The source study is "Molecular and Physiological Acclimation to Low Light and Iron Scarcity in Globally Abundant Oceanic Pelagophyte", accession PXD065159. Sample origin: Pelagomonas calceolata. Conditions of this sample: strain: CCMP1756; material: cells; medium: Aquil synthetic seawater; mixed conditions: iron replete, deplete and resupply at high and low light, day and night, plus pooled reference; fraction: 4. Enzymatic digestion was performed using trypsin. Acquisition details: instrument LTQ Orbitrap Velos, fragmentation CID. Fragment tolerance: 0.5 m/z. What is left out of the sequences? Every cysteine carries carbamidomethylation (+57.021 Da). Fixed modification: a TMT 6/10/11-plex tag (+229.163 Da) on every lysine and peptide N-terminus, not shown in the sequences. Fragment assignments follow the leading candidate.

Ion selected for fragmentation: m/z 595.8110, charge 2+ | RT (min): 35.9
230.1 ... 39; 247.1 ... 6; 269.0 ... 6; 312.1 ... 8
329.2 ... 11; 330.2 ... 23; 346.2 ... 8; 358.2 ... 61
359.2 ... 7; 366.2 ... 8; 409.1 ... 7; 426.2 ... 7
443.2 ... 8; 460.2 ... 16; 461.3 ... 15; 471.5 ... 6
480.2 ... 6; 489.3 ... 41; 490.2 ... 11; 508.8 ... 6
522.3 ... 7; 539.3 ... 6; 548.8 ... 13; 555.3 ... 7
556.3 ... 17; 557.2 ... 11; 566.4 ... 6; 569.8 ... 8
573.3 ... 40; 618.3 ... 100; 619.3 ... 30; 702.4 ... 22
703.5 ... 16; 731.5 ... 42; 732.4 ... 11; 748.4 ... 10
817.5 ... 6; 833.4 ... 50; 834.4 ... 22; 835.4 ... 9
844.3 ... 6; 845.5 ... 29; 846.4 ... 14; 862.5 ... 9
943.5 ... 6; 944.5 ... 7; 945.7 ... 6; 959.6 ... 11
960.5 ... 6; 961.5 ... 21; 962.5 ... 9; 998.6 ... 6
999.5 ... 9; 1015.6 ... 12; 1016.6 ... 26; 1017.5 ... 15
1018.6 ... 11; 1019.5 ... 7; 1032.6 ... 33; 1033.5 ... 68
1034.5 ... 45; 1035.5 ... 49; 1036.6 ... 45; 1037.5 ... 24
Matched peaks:
- 346.2: y3
- 460.2: y4
- 573.3: y5
- 702.4: y6
- 833.4: y7
- 358.2: b1
- 489.3: b2
- 618.3: b3
- 731.5: b4
- 845.5: b5
- 959.6: b6
- 1016.6: b7
- 329.2: y3-NH3
- 555.3: y5-H2O
- 556.3: y5-NH3
- 998.6: b7-H2O
- 999.5: b7-NH3
- 330.2: a1
- 817.5: a5
- 359.2: b1 isotope
- 490.2: b2 isotope
- 619.3: b3 isotope
- 732.4: b4 isotope
- 834.4: y7 isotope
- 846.4: b5 isotope
- 960.5: b6 isotope
- 1017.5: b7 isotope
Sequences that fit:
  QMELNNGR [99%]
Modified residues: only the fixed ones
Theoretical neutral mass: 1189.6076 Da
Mass error: -0.2 ppm
Share of listed intensity explained: 53%
Cleavages seen: 7 of 7
Organism: Pelagomonas calceolata
Order taken from the database: none